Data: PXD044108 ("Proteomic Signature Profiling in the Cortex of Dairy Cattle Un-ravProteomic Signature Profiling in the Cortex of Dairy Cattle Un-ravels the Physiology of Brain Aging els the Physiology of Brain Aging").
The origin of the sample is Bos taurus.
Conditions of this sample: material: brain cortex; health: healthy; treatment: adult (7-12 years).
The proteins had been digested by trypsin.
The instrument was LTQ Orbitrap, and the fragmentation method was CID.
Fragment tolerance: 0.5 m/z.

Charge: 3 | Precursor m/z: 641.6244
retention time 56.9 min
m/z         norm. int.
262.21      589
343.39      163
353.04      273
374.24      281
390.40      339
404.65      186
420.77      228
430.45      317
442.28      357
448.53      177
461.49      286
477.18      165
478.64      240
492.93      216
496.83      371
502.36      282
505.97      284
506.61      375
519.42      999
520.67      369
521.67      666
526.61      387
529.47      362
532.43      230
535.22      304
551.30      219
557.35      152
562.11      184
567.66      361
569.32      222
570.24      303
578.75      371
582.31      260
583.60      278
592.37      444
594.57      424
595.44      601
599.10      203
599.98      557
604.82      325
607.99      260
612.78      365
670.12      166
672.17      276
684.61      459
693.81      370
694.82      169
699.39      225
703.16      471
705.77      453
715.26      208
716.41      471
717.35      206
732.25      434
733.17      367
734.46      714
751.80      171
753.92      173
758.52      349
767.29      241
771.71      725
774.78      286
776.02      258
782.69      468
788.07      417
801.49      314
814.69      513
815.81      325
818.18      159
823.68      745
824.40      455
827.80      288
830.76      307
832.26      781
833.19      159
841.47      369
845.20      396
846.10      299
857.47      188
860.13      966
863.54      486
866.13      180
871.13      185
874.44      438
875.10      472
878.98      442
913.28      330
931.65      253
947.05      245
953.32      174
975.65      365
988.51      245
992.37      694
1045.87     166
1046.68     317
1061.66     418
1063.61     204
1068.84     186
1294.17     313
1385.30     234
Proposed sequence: MKPAMETAAEENTEQSR
Est. probability: 99%
Alternative assignments: none
Theoretical neutral mass: 1921.8510 Da
Precursor error: +0.2 ppm
Intensity explained: 24%
Bonds covered: 10 of 16
Measured neutral mass: 1921.851 Da
Order taken from the database: M1-K2, P3-T7, N12-T13
Peak identities: 262.21: y2 | 390.40: y3 | 496.83: y8^2 | 502.36: y4-NH3 | 519.42: y4 | 532.43: y9^2 | 567.66: y10^2 | 595.44: b11^2 | 703.16: b13^2 | 734.46: y6 | 767.29: b14^2 | 832.26: y15^2 | 863.54: y7 | 866.13: b16-H2O^2 | 875.10: b16^2 | 931.65: b9 | 992.37: y8 | 1063.61: y9